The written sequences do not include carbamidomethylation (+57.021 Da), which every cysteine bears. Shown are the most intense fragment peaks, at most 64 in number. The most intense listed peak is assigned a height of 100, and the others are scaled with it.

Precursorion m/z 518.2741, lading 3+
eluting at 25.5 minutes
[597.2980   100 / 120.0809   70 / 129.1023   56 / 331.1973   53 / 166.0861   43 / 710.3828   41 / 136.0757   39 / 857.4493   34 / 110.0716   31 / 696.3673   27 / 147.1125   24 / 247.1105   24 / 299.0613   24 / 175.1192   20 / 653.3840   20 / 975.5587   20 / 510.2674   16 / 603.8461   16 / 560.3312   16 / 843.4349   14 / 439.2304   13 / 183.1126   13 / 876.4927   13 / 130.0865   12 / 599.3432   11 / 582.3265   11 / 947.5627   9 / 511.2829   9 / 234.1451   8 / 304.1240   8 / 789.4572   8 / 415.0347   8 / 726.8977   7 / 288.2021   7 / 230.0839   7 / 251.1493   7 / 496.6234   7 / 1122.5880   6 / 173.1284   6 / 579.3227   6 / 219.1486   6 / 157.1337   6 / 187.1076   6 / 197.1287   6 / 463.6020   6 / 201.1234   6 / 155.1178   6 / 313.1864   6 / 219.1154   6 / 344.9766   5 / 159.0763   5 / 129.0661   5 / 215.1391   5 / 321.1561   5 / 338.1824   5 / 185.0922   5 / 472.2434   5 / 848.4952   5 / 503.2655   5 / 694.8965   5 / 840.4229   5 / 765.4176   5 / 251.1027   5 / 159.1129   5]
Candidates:
* KPLGDAQFVSATYR 99%
Elemental formula: C70H109N19O21; Precursor mass error: -2.6 ppm; Intensity explained: 43%; Cleavages seen: 9 of 13; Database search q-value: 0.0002; Neutral mass: 1551.800 Da; Order taken from the database: K1-D5
Fragment ions:
[597.2980   100 "y5" / 120.0809   70 "imm F" / 129.1023   56 "?" / 331.1973   53 "?" / 166.0861   43 "?" / 710.3828   41 "b7" / 136.0757   39 "imm Y" / 857.4493   34 "b8" / 110.0716   31 "?" / 696.3673   27 "y6" / 147.1125   24 "?" / 247.1105   24 "?" / 299.0613   24 "?" / 175.1192   20 "y1" / 653.3840   20 "?" / 975.5587   20 "?" / 510.2674   16 "y4" / 603.8461   16 "?" / 560.3312   16 "?" / 843.4349   14 "y7" / 439.2304   13 "y3" / 183.1126   13 "?" / 876.4927   13 "?" / 130.0865   12 "?" / 599.3432   11 "?" / 582.3265   11 "b6" / 947.5627   9 "?" / 511.2829   9 "b5" / 234.1451   8 "?" / 304.1240   8 "?" / 789.4572   8 "?" / 415.0347   8 "?" / 726.8977   7 "?" / 288.2021   7 "?" / 230.0839   7 "?" / 251.1493   7 "?" / 496.6234   7 "?" / 1122.5880   6 "?" / 173.1284   6 "?" / 579.3227   6 "?" / 219.1486   6 "?" / 157.1337   6 "?" / 187.1076   6 "internal VS" / 197.1287   6 "?" / 463.6020   6 "?" / 201.1234   6 "?" / 155.1178   6 "?" / 313.1864   6 "?" / 219.1154   6 "?" / 344.9766   5 "?" / 159.0763   5 "internal SA" / 129.0661   5 "?" / 215.1391   5 "?" / 321.1561   5 "y2-NH3" / 338.1824   5 "y2" / 185.0922   5 "?" / 472.2434   5 "?" / 848.4952   5 "?" / 503.2655   5 "?" / 694.8965   5 "?" / 840.4229   5 "b8-NH3" / 765.4176   5 "?" / 251.1027   5 "?" / 159.1129   5 "internal VS-CO"]

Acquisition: Source species: Pocillopora acuta. Recorded for this sample: material: whole larvae (pool of 10); time: stage 4 settler. Enzyme used for proteolysis: trypsin. Acquired on Q Exactive HF with HCD.